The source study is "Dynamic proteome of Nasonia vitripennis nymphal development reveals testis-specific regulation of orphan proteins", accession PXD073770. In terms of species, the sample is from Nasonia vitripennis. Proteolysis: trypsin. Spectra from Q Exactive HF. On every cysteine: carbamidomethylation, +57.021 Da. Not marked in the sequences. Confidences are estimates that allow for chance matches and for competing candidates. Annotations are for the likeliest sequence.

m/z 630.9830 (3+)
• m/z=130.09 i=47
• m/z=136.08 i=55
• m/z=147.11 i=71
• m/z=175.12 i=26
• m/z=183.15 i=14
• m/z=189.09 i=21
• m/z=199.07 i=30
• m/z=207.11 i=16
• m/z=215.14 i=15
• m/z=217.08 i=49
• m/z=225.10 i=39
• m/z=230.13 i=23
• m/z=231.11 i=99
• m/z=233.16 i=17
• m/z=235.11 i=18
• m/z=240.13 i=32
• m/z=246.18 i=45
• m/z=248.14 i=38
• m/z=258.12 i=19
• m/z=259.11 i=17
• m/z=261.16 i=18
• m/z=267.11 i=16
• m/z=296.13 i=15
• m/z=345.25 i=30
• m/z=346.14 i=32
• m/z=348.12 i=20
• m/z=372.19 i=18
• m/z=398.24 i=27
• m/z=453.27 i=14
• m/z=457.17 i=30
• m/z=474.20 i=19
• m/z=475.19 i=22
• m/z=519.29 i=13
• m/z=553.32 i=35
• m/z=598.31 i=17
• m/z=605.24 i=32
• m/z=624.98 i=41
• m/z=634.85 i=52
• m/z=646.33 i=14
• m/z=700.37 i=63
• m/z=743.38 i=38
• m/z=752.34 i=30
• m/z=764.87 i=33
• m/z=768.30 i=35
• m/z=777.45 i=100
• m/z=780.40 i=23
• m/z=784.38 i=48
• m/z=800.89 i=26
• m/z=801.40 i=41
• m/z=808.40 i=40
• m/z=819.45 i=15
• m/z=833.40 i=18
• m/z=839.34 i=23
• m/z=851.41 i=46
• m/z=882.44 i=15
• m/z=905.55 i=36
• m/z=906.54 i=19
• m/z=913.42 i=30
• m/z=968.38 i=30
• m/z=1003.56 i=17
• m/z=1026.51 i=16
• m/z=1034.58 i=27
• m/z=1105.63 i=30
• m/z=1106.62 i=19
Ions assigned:
y1 147.11
y2 246.18
y3 345.25
y7 777.45
y8 905.55
y8++ 453.27
y9 1034.58
y10 1105.63
y10++ 553.32
y11++ 634.85
y12++ 700.37
y14++ 808.40
y1-NH3 130.09
b2-H2O 258.12
b2-NH3 259.11
b3-NH3 346.14
b4-H2O 474.20
b4-NH3 475.19
b5-H2O 605.24
b6-H2O 768.30
b7-H2O 839.34
b8-H2O 968.38
a2 248.14
precursor-H2O+++ 624.98
internal SE-CO 189.09
internal SE-H2O 199.07
internal FS-CO 207.11
internal SE 217.08
internal FS 235.11
internal SEM 348.12
imm. Y 136.08
Best hit: QFSEMYAEKFGIDVVK
Conf.: very high
Modifications: none
Error: +2.0 ppm
Intensity explained: 56%
Bond coverage: 10 of 15
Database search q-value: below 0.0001
From protein: Tr-type G domain-containing protein (A0A7M7G7I0)
Organism: Nasonia vitripennis
Residues the ladder does not order: Q1-F2, S3-E4, F10-D13